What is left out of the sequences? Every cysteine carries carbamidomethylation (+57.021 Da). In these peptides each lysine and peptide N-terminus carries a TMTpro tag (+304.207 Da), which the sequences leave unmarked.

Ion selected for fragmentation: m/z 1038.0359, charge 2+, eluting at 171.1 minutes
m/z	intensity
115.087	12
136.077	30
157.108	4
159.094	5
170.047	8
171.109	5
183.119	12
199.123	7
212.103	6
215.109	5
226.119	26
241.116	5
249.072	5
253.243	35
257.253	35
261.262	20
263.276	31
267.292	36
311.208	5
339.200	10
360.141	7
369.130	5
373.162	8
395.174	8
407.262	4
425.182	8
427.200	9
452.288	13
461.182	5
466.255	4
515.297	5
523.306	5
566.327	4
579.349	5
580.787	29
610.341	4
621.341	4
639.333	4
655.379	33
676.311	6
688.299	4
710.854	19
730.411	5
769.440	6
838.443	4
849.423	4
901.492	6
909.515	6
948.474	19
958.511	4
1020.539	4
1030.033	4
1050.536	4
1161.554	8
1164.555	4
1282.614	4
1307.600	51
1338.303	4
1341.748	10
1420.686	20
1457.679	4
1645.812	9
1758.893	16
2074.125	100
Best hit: MYSYVTEELPQLINA, moderate
Measured neutral mass: 2074.057 Da
Annotated peaks: y6 = 655.38, b4 = 849.42, b5 +V = 948.47, b8 +TEE = 1307.60, b9 +L = 1420.69, b11 +PQ = 1645.81, b12 +L = 1758.89, int LPQ = 339.20, int TEE = 360.14, int LPQL = 452.29, int PQLIN = 566.33, immonium Y = 136.08

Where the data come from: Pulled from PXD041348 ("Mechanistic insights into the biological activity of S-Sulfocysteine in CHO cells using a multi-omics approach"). Source organism: Cricetulus griseus. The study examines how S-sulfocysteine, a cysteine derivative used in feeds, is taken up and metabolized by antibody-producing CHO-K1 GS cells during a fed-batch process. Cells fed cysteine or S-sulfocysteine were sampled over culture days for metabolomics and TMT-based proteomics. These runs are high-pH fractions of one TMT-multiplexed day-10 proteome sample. Conditions of this sample: run type: fraction series; strain: CHO-K1 GS; material: cells; extract: tryptic peptides, high pH reversed-phase fraction; fraction: fraction 3. The digesting enzyme was trypsin. Note that the instrument was timsTOF Pro.